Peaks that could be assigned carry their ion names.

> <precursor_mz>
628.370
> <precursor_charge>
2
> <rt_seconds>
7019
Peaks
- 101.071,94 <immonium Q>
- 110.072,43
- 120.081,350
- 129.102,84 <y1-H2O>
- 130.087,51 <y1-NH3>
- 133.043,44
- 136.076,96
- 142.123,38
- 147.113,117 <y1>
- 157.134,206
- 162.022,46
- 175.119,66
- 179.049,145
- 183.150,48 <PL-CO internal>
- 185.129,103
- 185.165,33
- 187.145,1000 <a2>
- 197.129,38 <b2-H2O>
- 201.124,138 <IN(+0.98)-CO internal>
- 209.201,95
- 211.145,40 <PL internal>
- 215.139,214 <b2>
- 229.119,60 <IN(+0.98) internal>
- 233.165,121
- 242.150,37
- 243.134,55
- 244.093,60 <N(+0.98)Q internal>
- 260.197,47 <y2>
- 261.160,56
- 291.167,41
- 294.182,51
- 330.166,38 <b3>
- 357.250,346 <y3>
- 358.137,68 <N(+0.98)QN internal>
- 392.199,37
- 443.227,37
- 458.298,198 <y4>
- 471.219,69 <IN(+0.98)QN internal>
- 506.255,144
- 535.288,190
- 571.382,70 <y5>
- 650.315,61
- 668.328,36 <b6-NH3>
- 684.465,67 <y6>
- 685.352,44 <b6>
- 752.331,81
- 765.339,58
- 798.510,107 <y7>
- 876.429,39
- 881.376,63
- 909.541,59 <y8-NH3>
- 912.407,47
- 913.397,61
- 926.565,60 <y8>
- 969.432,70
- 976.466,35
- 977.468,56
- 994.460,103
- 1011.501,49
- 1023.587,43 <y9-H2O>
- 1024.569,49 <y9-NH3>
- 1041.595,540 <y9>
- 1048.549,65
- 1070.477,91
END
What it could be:
#1 TIN(+0.98)QNLLTPLK 99%
Chemical formula: C56H98N14O18
Calculated mass: 1254.7184 Da
Explained intensity: 57%
Bond coverage: 9 of 10
Organism: Homo sapiens
Observed mass: 1254.725 Da
Order taken from the database: T1-I2

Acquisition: Derived from Homo sapiens. Sample conditions: material: stimulated saliva; extract: LysC and trypsin digest; method: nano-LC C18 reversed phase, Q Exactive HF, top12 DDA HCD. Fragmentation | HCD.